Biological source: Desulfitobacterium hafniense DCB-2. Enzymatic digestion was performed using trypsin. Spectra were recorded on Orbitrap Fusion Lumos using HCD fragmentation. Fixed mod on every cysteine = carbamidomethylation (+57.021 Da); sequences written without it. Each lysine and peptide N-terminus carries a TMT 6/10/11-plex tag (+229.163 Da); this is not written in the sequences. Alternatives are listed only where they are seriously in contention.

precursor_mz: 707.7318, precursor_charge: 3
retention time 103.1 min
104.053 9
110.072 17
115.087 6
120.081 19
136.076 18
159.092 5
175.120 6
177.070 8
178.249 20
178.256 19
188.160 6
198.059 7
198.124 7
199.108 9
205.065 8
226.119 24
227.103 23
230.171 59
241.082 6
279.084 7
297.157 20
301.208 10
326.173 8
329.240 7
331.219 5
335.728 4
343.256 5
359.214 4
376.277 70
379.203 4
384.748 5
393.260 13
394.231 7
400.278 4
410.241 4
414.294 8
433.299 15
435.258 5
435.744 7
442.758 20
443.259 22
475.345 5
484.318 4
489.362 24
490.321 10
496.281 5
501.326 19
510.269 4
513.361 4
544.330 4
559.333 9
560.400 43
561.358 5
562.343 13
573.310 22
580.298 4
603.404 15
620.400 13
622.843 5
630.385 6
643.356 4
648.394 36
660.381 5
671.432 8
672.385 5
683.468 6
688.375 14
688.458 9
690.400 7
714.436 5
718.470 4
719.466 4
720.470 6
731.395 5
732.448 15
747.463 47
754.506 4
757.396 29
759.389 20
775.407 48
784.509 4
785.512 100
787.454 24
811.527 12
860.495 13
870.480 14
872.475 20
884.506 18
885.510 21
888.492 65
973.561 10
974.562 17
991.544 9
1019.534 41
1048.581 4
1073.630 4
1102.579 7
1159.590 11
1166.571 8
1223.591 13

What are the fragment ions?
ion	m/z
y1 +K	376.277
y2 +I	489.362
y3 +A	560.400
y4 +Q	688.458
y5 +P	785.512
y5^2	393.260
b1 +V	329.240
b3 +TE	559.333
b4 +E	688.375
b5 +S	775.407
b6 +L	888.492
b7 +M	1019.534
b8 +M[+15.9949]	1166.571
b9 +G	1223.591
y4-NH3	671.432
y5-NH3^2	384.748
b5-H2O	757.396
b6-H2O	870.480
b9-CH4SO	1159.590
a4	660.381
a6	860.495
a7	991.544
PQA internal	297.157
IPQA internal	410.241
imm(M)	104.053
tag ion	230.171

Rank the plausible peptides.
VTEESLMM[+15.9949]GIPQAIK
P(correct): 99%

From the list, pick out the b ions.
b1, b3, b4, b5, b6, b7, b8 and b9.

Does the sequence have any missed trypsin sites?
None.

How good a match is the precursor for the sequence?
+5.1 ppm, based on a calculated m/z of 707.7282.